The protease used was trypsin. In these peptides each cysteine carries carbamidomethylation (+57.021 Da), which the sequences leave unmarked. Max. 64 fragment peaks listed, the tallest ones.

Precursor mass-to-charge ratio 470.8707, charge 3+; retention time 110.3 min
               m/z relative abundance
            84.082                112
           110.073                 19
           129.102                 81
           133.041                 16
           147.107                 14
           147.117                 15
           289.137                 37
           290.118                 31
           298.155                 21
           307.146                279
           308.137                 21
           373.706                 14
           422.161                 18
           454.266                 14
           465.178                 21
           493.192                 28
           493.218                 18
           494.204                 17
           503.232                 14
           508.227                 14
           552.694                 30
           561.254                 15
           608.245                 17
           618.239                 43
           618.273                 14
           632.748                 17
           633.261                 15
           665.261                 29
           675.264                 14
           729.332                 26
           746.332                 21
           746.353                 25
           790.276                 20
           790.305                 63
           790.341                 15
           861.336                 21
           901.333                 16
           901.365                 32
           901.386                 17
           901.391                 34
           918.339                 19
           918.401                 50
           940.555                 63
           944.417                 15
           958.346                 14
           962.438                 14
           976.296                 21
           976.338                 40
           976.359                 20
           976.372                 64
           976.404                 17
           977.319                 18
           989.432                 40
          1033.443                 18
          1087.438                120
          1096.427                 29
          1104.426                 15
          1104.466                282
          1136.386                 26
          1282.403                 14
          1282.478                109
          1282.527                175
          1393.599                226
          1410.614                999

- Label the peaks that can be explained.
  y1 (147.117), y2 (307.146), y3 (422.161), y4 (493.218), y5 (608.245), y6 (665.261), y9 (1096.427), y10 (1282.478), b5 (746.332), b7 (918.401), b8 (989.432), b9 (1104.466), b10 2+ (632.748), y1-H2O (129.102), y2-H2O (289.137), y2-NH3 (290.118), y10-NH3 2+ (633.261), b2-NH3 (298.155), b3-NH3 (454.266), b5-NH3 (729.332), b7-NH3 (901.365), b9-NH3 (1087.438), precursor (1410.614), Imm-K-NH3 (84.082), Imm-C(cam) (133.041)

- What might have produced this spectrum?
  KWRCDGDADCK
Chance of being right: 99%

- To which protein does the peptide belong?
  Very low-density lipoprotein receptor precursor (vldlr.S, O42126), residues 254 to 264; the same sequence is also encoded elsewhere (other genes: 1).